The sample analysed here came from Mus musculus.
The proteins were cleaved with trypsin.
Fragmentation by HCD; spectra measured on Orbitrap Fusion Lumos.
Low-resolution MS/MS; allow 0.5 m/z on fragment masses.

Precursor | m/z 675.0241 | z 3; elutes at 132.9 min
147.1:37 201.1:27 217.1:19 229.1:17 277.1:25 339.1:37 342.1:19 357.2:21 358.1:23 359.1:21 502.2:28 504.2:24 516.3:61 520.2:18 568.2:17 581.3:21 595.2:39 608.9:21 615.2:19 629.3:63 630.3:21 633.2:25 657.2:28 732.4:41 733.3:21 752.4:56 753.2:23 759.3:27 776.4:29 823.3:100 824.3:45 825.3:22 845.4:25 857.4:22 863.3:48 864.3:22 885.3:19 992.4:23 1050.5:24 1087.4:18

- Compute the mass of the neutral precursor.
  Evaluating 3 × (m/z − 1.00728) gives 2022.050 Da.

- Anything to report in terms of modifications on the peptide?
  Yes. Modification(s): oxidation on M13.

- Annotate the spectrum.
  823.3 -> y7 | 752.4 -> y6 or y13(2+) | 824.3 -> y7 13C | 732.4 -> b6 | 339.1 -> b3-H2O | 502.2 -> b4-H2O | 201.1 -> a2 | 633.2 -> b5 | 845.4 -> b7 | 504.2 -> y4 | 1050.5 -> y9 | 733.3 -> b6 13C | 357.2 -> b3 | 615.2 -> b5-H2O | 1087.4 -> b9 | 520.2 -> b4 | 229.1 -> b2

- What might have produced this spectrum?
  - EVQYIVLQNIATM(ox)SIER (very high, 99%)

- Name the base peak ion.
  m/z 823.3 corresponds to y7, i.e. the last 7 residues (ATMSIER), charge 1+.

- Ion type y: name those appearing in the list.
  y4, y7 and y9.

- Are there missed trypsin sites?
  It has none.